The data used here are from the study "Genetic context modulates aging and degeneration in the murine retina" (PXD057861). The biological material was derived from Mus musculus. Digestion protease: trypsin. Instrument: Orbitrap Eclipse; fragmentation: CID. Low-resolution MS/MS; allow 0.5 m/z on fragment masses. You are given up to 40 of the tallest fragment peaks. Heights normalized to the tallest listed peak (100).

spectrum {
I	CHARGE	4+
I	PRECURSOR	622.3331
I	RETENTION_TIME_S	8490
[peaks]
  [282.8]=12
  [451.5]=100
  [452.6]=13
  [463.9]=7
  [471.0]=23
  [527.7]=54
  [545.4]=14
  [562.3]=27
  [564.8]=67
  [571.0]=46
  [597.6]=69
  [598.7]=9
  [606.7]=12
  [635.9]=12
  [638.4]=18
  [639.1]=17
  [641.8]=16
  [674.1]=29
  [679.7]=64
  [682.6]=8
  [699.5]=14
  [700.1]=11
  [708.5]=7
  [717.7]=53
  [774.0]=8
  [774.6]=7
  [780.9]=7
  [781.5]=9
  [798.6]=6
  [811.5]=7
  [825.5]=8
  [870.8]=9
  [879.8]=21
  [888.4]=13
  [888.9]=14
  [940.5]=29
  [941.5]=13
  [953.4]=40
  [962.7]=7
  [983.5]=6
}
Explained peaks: 451.5 y1; 564.8 y2; 798.6 y4; 463.9 y5²⁺; 638.4 y7²⁺; 674.1 y8²⁺; 717.7 y9²⁺; 774.0 y10²⁺; 682.6 b3; 811.5 b4; 940.5 b5; 471.0 b5²⁺; 527.7 b6²⁺; 571.0 b7²⁺; 606.7 b8²⁺; 699.5 b9²⁺; 562.3 b7-H2O²⁺; 597.6 b8-H2O²⁺; 879.8 b12-H2O²⁺; 953.4 b13-H2O²⁺; 941.5 b5 13C
Candidate: (tmtpro)-FTEEELSAWYQSFLK(tmtpro) [confident, 99%]
Mods: a TMTpro tag on the N-terminus and a TMTpro tag on K15; Calculated mass: 2485.3026 Da; Precursor error: +0.3 ppm; Explained intensity: 72%; Source protein: Recoverin (Rcvrn, P34057)